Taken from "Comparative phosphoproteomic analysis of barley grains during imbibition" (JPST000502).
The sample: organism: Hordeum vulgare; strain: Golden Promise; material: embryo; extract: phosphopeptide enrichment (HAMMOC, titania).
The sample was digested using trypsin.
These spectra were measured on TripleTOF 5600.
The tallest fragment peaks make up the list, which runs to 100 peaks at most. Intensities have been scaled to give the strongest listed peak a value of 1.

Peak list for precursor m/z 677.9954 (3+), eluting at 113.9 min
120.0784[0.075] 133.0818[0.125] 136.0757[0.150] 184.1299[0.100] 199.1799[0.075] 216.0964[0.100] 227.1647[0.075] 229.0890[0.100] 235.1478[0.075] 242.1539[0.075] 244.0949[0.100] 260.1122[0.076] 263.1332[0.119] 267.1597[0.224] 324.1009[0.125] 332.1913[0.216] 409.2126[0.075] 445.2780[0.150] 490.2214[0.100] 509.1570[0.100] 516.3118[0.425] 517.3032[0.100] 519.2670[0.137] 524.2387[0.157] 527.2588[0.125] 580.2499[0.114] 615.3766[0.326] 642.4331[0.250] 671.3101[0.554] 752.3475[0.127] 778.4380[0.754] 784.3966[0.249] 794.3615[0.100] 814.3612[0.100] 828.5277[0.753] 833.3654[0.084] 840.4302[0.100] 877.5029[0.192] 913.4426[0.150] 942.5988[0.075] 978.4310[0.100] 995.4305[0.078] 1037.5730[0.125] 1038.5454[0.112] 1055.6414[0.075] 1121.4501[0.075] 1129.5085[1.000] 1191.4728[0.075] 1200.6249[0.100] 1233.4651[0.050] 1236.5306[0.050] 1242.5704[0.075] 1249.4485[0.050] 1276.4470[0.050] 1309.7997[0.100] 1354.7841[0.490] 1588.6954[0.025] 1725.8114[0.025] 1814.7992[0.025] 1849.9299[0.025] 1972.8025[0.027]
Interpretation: GTNESETLYC(cam)VYVAIGQK
Probability: 90%
Lower-ranked matches: none found
Calculated monoisotopic mass: 2030.9619 Da
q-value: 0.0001
Ions assigned: y3 = 332.1913, y4 = 445.2780, y5 = 516.3118, y6 = 615.3766, y7 = 778.4380, y8 = 877.5029, y9²⁺ = 519.2670, y10 = 1200.6249, b9 = 995.4305, b8-H2O = 814.3612, b11-H2O = 1236.5306, immonium Y = 136.0757